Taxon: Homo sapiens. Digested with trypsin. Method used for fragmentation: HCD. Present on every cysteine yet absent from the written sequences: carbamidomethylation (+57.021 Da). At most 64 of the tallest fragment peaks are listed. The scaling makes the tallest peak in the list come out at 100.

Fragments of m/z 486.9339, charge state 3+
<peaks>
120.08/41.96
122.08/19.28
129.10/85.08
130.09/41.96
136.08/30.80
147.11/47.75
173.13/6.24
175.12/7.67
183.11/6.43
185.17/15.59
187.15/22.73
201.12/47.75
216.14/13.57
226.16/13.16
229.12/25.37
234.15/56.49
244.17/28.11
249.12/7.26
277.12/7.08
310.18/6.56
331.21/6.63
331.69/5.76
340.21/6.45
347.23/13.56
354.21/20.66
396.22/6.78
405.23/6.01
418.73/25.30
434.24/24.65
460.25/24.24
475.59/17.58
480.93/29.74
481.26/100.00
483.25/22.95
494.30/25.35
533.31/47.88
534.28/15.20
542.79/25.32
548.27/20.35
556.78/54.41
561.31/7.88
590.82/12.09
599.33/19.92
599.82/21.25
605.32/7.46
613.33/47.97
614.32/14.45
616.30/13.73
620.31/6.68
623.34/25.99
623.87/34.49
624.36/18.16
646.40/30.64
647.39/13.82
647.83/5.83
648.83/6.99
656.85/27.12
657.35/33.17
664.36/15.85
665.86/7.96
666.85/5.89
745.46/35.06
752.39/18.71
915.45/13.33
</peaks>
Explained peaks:
120.08 imm. F
129.10 y1-H2O
130.09 y1-NH3
136.08 imm. Y
147.11 y1
173.13 int(LS-CO)
183.11 int(LS-H2O)
201.12 int(LS)
216.14 y2-H2O
234.15 y2
249.12 int(EF-CO)
277.12 int(EF)
347.23 y3
354.21 b5 2+
418.73 b6 2+
480.93 prec-H2O 3+
481.26 prec-NH3 3+
483.25 b7 2+
494.30 y4
548.27 b8-NH3 2+
556.78 b8 2+
613.33 b9 2+
623.34 y5
647.83 b10-H2O 2+
656.85 b10 2+
657.35 b10 2+ iso1
665.86 y10 2+
752.39 y6
915.45 y7
Leading candidate: KRKMYEEFLSK
Probability: 0.99
Elemental formula: C66H107N17O18S; Monoisotopic mass: 1457.7701 Da; Residues whose order the peaks leave open: R2-M4